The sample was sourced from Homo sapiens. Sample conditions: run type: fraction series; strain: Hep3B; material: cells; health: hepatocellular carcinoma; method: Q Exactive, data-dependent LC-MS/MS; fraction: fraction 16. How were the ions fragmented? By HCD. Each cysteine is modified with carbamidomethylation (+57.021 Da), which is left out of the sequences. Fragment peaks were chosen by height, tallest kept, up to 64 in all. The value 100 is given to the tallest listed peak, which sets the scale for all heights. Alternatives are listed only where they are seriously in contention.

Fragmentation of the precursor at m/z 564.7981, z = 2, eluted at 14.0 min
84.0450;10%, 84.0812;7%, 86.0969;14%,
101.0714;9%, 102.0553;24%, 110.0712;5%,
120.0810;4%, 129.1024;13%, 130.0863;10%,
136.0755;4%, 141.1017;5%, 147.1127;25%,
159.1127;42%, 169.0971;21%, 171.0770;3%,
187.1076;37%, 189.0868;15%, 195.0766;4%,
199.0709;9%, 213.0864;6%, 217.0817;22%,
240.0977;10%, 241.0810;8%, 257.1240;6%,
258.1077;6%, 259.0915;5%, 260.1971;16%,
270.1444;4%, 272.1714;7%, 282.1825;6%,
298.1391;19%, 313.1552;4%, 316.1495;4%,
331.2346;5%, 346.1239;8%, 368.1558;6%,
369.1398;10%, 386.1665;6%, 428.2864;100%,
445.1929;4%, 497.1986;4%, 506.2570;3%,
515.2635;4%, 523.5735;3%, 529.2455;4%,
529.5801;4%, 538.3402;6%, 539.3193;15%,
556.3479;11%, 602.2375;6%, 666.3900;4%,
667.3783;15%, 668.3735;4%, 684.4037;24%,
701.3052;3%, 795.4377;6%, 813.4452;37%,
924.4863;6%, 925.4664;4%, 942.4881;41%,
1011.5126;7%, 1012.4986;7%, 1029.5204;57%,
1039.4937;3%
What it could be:
* VSEEQQPALK: 99%
Modifications: none
Chemical formula: C48H81N13O18
Precursor error: -0.5 ppm
Bond coverage: 9 of 9
Organism: Homo sapiens
Residues whose order the peaks leave open: none
Fragment annotation:
- 84.0450: imm(E-H2O)
- 84.0812: imm(K-NH3)
- 86.0969: imm(L/I)
- 101.0714: imm(Q)
- 102.0553: imm(E)
- 129.1024: y1-H2O
- 130.0863: y1-NH3
- 147.1127: y1
- 159.1127: a2
- 169.0971: b2-H2O
- 187.1076: b2
- 189.0868: int. SE-CO
- 199.0709: int. SE-H2O
- 217.0817: int. SE
- 240.0977: int. EQ-H2O
- 241.0810: int. EE-H2O
- 257.1240: int. QQ
- 258.1077: int. EQ
- 259.0915: int. EE
- 260.1971: y2
- 282.1825: int. PAL
- 298.1391: b3-H2O
- 316.1495: b3
- 331.2346: y3
- 346.1239: int. SEE
- 368.1558: int. EQQ-H2O
- 386.1665: int. EQQ
- 428.2864: y4
- 445.1929: b4
- 506.2570: y9-H2O^2
- 515.2635: y9^2
- 539.3193: y5-NH3
- 556.3479: y5
- 667.3783: y6-NH3
- 684.4037: y6
- 701.3052: b6
- 795.4377: y7-H2O
- 813.4452: y7
- 924.4863: y8-H2O
- 925.4664: y8-NH3
- 942.4881: y8
- 1011.5126: y9-H2O
- 1012.4986: y9-NH3
- 1029.5204: y9